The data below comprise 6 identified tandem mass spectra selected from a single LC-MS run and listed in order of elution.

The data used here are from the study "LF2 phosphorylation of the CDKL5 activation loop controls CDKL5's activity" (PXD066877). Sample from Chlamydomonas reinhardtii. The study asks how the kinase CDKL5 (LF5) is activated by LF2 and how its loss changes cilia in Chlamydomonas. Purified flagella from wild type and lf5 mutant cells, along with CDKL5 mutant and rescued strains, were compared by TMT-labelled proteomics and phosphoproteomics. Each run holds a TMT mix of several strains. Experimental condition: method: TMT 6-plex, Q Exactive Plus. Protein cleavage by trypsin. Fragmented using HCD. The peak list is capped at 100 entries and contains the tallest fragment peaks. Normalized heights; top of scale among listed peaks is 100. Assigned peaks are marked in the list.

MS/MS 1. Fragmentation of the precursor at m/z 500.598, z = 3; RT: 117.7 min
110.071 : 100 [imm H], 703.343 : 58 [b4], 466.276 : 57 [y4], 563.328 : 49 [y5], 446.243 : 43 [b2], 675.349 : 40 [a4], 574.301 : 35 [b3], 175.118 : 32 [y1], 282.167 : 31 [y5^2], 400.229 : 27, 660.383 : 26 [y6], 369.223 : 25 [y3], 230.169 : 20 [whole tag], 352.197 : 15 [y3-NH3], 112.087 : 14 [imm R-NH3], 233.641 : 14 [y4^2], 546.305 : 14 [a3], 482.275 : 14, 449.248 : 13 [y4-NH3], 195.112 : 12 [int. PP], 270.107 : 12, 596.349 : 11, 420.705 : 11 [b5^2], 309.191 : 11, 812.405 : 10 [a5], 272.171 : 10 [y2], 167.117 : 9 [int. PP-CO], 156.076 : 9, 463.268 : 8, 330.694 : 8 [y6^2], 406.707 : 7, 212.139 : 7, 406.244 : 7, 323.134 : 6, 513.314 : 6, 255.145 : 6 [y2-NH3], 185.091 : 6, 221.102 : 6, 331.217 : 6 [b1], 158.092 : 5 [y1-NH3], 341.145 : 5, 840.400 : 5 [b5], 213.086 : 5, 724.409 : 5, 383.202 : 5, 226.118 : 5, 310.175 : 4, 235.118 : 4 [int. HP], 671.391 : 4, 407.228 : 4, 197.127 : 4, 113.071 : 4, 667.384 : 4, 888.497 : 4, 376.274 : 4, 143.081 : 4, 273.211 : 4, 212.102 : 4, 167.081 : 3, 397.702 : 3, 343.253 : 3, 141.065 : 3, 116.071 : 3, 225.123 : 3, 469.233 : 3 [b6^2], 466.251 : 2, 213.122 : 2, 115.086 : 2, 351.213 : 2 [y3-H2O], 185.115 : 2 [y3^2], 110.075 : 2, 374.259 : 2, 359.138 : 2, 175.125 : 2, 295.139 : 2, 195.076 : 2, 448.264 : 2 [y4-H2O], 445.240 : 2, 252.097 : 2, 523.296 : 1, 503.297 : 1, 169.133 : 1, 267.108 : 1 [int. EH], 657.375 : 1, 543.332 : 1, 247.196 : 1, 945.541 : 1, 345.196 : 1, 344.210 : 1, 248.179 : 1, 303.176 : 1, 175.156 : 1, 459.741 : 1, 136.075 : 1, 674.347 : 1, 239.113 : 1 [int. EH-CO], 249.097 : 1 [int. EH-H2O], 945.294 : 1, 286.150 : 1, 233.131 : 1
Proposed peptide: [+229.1629]-TDQEHPPPPPR (prob. 99%)
Elemental formula: C63[13C]4H103N18[15N]O20; Matched intensity: 72%; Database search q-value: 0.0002; Source protein: PLAT domain-containing protein (CHLRE_03g166800v5, A0A2K3DWS6)

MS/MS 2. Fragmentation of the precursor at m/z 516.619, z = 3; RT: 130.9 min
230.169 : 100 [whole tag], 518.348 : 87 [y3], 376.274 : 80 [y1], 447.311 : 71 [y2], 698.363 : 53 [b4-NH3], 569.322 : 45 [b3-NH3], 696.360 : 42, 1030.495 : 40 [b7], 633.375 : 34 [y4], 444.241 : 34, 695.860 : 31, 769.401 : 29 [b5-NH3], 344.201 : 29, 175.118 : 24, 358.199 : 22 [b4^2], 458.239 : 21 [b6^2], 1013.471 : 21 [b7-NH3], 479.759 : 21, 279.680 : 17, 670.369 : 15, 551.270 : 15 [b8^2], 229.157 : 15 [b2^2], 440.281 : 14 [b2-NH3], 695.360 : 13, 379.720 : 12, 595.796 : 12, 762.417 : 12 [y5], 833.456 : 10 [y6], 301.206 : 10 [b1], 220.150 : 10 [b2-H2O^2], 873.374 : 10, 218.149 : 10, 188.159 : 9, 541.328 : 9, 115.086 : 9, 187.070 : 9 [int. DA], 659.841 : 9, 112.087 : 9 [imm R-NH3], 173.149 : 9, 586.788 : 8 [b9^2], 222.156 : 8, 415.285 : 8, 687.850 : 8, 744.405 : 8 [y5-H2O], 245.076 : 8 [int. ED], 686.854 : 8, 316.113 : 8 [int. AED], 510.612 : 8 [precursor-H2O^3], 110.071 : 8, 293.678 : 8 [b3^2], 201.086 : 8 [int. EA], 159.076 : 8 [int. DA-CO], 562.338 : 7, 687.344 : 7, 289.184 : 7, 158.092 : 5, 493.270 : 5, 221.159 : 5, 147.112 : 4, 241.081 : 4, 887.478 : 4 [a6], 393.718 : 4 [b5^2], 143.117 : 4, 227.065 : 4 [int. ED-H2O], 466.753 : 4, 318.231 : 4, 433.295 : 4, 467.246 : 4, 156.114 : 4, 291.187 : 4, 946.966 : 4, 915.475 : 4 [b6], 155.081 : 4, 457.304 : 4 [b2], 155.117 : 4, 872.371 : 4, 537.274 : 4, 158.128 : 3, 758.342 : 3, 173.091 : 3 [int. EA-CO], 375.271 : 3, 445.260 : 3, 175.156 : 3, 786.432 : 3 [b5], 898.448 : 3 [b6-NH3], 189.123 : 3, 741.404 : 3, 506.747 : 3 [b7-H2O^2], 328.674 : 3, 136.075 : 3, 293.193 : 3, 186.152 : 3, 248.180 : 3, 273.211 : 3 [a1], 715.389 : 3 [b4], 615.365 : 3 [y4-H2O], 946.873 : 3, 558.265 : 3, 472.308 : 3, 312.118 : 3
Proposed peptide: [+229.1629]-AREEAEDAAK[+229.1629] (prob. 99%)
Elemental formula: C59[13C]8H112N16[15N]2O23; Matched intensity: 62%; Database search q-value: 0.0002; Source protein: Meiosis-specific nuclear structural protein 1 (CHLRE_17g737100v5, A0A2K3CRG7)

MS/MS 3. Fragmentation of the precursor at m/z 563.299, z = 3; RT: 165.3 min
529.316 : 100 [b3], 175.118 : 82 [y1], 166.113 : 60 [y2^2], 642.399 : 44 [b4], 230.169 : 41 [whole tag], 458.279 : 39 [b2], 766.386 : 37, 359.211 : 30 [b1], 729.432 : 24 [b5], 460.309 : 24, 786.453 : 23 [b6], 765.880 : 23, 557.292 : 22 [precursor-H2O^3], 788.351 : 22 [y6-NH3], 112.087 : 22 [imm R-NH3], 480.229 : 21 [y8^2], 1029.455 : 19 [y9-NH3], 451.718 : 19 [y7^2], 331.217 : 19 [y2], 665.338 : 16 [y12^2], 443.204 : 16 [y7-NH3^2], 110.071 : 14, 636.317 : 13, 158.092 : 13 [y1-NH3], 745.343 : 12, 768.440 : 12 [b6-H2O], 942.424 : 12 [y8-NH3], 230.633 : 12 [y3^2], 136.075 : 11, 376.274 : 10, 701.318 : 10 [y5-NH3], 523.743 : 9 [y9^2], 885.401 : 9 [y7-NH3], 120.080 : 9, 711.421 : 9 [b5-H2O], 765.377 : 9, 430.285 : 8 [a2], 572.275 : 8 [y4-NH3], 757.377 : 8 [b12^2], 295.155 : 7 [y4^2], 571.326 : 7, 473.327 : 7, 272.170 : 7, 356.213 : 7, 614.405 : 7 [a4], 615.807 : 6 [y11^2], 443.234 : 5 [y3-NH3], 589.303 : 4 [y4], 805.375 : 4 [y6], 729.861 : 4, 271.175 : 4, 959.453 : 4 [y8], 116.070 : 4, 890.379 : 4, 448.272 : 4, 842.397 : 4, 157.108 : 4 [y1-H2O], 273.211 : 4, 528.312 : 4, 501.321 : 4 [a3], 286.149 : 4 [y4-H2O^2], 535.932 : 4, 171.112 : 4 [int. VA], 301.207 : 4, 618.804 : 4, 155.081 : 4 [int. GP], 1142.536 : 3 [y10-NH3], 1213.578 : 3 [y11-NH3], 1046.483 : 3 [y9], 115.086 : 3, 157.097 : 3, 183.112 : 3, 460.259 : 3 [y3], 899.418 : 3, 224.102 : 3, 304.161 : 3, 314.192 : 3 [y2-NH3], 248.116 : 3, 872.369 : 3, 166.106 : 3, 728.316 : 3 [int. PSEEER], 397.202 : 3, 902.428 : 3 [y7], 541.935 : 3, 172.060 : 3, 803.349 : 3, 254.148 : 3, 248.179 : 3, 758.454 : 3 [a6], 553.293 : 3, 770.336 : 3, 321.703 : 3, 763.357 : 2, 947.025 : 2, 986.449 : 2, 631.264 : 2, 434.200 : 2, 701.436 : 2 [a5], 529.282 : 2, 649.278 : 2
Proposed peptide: [+229.1629]-EVALSGPSEEERR (prob. 99%)
Elemental formula: C67[13C]4H119N20[15N]O26; Matched intensity: 73%; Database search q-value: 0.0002; Source protein: Uncharacterized protein (CHLRE_15g639100v5, A0A2K3CWR1)

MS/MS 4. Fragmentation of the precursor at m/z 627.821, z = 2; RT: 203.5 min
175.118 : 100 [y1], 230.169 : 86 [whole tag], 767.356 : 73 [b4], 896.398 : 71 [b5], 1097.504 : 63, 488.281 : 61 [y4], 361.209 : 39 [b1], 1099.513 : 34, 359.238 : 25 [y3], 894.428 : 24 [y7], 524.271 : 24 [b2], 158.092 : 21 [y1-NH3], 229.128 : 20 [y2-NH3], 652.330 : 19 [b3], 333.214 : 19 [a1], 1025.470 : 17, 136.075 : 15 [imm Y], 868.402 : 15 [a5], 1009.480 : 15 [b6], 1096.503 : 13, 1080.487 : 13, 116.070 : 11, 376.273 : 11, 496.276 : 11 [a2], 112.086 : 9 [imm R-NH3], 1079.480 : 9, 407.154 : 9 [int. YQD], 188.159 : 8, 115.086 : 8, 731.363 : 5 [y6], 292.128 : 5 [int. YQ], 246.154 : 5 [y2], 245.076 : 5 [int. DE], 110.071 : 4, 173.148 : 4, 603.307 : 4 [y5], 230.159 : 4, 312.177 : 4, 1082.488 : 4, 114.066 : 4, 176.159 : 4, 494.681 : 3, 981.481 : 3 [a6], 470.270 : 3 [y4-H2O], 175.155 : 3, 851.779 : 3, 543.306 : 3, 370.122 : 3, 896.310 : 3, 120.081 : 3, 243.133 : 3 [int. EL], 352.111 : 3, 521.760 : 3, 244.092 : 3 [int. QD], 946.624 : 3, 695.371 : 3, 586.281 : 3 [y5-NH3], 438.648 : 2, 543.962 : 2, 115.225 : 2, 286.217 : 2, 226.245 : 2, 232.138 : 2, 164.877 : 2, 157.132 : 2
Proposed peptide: [+229.1629]-MYQDELAR (prob. 99%)
Elemental formula: C51[13C]4H88N13[15N]O17S; Matched intensity: 72%; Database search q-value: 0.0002; Source protein: TRAF3-interacting protein 1 (CHLRE_11g467739v5, A8JBY2)

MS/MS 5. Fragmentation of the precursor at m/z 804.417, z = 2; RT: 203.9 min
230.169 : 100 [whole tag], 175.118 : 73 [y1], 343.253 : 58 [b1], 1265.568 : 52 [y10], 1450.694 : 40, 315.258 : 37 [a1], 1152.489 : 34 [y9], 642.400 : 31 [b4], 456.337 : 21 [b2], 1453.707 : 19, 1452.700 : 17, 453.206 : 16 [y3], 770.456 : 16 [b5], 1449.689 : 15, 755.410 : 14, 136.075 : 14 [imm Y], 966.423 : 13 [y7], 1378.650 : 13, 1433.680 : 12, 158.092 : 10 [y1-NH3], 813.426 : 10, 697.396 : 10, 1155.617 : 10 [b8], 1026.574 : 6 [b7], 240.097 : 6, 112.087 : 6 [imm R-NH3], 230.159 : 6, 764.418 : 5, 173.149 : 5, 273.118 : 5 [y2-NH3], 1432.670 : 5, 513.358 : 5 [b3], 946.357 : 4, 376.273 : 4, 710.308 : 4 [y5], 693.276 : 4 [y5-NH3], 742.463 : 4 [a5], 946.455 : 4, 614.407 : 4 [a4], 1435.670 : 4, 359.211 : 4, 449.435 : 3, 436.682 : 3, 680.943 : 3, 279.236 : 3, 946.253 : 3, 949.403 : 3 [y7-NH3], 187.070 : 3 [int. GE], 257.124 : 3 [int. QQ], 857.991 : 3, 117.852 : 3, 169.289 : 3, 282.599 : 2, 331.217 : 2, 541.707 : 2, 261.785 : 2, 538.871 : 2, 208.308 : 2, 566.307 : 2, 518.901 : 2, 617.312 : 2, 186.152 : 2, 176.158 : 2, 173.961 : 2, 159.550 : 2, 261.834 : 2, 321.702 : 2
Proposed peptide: [+229.1629]-IIGEQQQEYDR (prob. 99%)
Elemental formula: C66[13C]4H111N18[15N]O24; Matched intensity: 68%; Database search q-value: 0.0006; Source protein: Meiosis-specific nuclear structural protein 1 (CHLRE_17g737100v5, A0A2K3CRG7)

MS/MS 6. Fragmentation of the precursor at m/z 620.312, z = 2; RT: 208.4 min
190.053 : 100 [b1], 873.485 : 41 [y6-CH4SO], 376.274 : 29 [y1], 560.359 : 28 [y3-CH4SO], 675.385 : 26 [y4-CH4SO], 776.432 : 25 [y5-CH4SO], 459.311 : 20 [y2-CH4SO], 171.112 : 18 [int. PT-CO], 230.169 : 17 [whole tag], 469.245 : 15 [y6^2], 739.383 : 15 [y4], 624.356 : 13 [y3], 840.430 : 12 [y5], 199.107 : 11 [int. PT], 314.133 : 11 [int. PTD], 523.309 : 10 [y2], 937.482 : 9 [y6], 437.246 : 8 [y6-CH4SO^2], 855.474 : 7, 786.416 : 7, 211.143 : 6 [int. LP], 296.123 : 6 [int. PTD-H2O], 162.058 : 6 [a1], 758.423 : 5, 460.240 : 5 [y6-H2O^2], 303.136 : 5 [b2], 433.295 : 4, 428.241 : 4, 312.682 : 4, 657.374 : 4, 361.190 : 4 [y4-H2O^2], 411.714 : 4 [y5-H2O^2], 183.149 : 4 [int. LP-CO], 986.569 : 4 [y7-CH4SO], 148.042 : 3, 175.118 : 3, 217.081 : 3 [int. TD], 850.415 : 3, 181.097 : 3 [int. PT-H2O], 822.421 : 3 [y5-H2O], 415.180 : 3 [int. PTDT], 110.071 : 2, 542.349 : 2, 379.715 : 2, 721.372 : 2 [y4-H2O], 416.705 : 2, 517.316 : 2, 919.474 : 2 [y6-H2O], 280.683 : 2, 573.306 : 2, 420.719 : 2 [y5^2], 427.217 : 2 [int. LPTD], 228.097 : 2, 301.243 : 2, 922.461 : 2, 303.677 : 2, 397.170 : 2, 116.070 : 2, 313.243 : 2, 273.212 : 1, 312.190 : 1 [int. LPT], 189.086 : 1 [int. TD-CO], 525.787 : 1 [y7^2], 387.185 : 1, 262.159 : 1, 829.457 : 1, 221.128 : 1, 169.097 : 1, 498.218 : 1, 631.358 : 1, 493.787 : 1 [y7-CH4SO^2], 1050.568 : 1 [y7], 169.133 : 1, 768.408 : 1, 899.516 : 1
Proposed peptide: [+42.0106]-M[+15.9949]LPTDTM[+15.9949]K[+229.1629] (prob. 99%)
Elemental formula: C49[13C]4H91N10[15N]O18S2; Matched intensity: 85%; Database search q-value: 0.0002; Source protein: Uncharacterized protein (CHLRE_12g545850v5, A8IY81)